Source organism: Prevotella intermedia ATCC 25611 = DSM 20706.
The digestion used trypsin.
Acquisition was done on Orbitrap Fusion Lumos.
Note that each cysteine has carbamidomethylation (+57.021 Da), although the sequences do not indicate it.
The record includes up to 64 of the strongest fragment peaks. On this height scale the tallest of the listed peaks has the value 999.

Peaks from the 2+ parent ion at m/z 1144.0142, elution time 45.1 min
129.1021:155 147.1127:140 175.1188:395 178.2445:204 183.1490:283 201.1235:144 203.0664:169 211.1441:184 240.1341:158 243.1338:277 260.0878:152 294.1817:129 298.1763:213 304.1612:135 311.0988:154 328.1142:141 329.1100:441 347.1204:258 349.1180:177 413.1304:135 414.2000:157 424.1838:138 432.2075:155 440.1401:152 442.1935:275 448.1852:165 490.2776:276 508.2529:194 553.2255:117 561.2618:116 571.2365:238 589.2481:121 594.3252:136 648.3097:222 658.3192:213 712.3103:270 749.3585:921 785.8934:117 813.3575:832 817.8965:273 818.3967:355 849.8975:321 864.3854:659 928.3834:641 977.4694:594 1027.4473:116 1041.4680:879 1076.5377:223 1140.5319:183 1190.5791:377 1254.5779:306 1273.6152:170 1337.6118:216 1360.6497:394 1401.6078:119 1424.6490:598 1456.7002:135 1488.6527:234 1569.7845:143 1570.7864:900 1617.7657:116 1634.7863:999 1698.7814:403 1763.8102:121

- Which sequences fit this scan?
  SDGSLEPLSM[+15.9949]NVIDTGM[+15.9949]GFER (confidence 0.99)

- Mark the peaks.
  175.1188 is y1 | 304.1612 is y2 | 508.2529 is y4 | 712.3103 is y6 | 813.3575 is y7 | 928.3834 is y8 | 1041.4680 is y9 | 1140.5319 is y10 | 1254.5779 is y11 | 1401.6078 is y12 | 1488.6527 is y13 | 1698.7814 is y15 | 849.8975 is y15²⁺ | 203.0664 is b2 | 260.0878 is b3 | 347.1204 is b4 | 589.2481 is b6 | 648.3097 is y6-CH4SO | 749.3585 is y7-CH4SO | 864.3854 is y8-CH4SO | 977.4694 is y9-CH4SO | 1076.5377 is y10-CH4SO | 1190.5791 is y11-CH4SO | 1337.6118 is y12-CH4SO | 1424.6490 is y13-CH4SO | 1634.7863 is y15-CH4SO | 817.8965 is y15-CH4SO²⁺ | 329.1100 is b4-H2O | 442.1935 is b5-H2O | 571.2365 is b6-H2O | 298.1763 is int. PLS | 349.1180 is int. SM[+15.9949]N | 448.1852 is int. SM[+15.9949]NV | 658.3192 is int. PLSM[+15.9949]NV | 818.3967 is y15-CH4SO²⁺ 13C

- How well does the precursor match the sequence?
  Calculated m/z: 1144.0145; error: -0.2 ppm.

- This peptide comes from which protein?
  Alanine--tRNA ligase (alaS, A0AAD1BIR5), residues 237 to 257.